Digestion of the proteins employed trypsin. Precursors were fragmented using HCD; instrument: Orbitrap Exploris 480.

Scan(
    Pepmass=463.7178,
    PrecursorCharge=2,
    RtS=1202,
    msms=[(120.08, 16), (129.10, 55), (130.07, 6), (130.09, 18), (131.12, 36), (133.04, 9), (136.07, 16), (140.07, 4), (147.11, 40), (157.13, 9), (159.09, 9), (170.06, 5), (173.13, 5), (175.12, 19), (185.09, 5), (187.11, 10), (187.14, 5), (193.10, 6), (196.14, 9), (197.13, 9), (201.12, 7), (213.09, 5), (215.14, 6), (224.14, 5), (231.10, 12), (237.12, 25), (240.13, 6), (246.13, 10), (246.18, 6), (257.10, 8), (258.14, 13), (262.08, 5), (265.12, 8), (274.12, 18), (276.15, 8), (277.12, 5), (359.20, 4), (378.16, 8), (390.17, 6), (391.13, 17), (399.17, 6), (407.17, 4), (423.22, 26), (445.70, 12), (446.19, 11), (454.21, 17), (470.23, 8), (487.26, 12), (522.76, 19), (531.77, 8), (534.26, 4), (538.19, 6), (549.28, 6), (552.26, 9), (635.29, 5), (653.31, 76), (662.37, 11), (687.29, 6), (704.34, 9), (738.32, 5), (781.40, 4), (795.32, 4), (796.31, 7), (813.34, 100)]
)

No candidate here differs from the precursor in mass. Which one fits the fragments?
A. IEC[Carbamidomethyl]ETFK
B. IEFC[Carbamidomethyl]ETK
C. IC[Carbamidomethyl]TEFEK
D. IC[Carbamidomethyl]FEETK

C (IC[Carbamidomethyl]TEFEK).

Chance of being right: 0.99
Identified fragments: 813.34 y_6; 653.31 y_5; 129.10 y_1-H2O; 147.11 y_1; 423.22 y_3; 130.09 y_1-NH3; 274.12 b_2; 391.13 internal C[Carbamidomethyl]TE; 120.08 Imm-F; 258.14 y_2-H2O; 231.10 internal TE; 246.13 a_2; 552.26 y_4; 133.04 Imm-C(cam); 276.15 y_2; 796.31 y_6-NH3; 538.19 internal C[Carbamidomethyl]TEF; 213.09 internal TE-H2O; 262.08 internal C[Carbamidomethyl]T; 277.12 internal EF; 635.29 y_5-H2O; 407.17 y_6^2+; 795.32 y_6-H2O; 534.26 y_4-H2O